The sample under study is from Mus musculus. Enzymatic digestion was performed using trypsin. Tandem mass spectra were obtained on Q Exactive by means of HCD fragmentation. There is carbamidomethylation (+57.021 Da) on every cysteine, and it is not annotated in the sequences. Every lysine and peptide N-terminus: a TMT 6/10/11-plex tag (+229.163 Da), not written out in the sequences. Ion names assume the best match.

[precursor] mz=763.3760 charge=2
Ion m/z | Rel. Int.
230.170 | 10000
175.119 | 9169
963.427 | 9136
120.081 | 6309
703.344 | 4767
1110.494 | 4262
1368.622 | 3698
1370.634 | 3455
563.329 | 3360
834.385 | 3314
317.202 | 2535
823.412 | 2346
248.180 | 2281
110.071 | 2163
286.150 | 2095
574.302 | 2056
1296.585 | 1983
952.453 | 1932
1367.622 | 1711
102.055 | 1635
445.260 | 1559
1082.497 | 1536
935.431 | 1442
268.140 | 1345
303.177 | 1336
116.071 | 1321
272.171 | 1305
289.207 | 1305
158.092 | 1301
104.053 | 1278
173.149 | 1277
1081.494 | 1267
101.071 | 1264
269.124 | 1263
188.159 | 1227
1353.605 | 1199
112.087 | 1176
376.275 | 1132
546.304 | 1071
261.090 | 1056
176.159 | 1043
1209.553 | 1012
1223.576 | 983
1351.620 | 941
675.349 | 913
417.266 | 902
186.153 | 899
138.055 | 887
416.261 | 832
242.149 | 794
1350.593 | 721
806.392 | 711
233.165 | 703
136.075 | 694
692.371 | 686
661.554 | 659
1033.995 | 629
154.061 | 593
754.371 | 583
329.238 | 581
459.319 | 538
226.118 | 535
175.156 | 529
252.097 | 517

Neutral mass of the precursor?
1524.737 Da, found by subtracting 1.00728 from the m/z and multiplying the difference by 2.

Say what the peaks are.
y1 +R (175.12), y2 +Q (303.18), y3 +I (416.26), y4 +F (563.33), y5 +E (692.37), y6 +M (823.41), y7 +E (952.45), y8 +E (1081.49), y9 +Q (1209.55), b1 +S (317.20), b2 +Q (445.26), b3 +E (574.30), b4 +E (703.34), b5 +M (834.39), b6 +E (963.43), b7 +F (1110.49), b8 +I (1223.58), y1-NH3 (158.09), y2-NH3 (286.15), y5-NH3 (675.35), y6-NH3 (806.39), y7-NH3 (935.43), a1 (289.21), a2 (417.27), a3 (546.30), a7 (1082.50), precursor-H2O++ (754.37), IQ internal (242.15), EM internal (261.09), immonium Q (101.07), immonium E (102.06), immonium M (104.05), immonium R-NH3 (112.09), immonium F (120.08), tag ion (230.17)

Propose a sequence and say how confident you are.
#1 SQEEMEFIQR: 99%

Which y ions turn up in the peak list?
y1, y2, y3, y4, y5, y6, y7, y8 and y9.

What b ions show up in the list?
b1, b2, b3, b4, b5, b6, b7 and b8.